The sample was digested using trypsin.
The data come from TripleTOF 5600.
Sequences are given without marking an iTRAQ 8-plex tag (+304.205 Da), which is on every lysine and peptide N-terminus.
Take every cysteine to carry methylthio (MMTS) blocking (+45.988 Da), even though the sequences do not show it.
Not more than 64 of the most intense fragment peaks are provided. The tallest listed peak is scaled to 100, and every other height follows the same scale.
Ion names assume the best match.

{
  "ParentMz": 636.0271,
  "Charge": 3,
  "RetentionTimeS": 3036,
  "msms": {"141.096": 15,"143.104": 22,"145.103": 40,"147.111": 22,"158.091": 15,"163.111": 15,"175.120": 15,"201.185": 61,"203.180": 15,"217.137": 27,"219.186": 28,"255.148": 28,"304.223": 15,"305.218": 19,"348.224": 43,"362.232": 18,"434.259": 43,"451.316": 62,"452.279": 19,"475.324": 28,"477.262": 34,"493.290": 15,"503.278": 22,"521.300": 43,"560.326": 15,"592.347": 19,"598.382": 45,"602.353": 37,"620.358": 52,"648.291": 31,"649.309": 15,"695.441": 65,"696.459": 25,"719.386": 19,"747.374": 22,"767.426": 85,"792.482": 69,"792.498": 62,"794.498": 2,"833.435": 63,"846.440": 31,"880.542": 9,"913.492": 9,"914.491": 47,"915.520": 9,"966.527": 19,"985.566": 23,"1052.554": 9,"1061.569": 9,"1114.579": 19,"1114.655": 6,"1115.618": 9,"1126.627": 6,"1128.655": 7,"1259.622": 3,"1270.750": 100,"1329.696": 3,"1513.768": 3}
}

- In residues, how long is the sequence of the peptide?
  It has 11 residues.

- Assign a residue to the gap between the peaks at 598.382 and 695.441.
  The two peaks differ by 97.059; this matches proline (P), residue mass 97.053.

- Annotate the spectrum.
  451.316 = y1 +K, 598.382 = y2 +F, 695.441 = y3 +P, 348.224 = y3^2, 792.498 = y4 +P, 434.259 = b1 +E, 620.358 = b3 +SV, 767.426 = b4 +F, 914.491 = b5 +F, 1114.579 = b7 +AE, 503.278 = b2-H2O, 602.353 = b3-H2O, 493.290 = a2

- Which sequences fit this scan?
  {"ESVFFAEPPFK": "confident"}

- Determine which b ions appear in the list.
  b1, b3, b4, b5 and b7.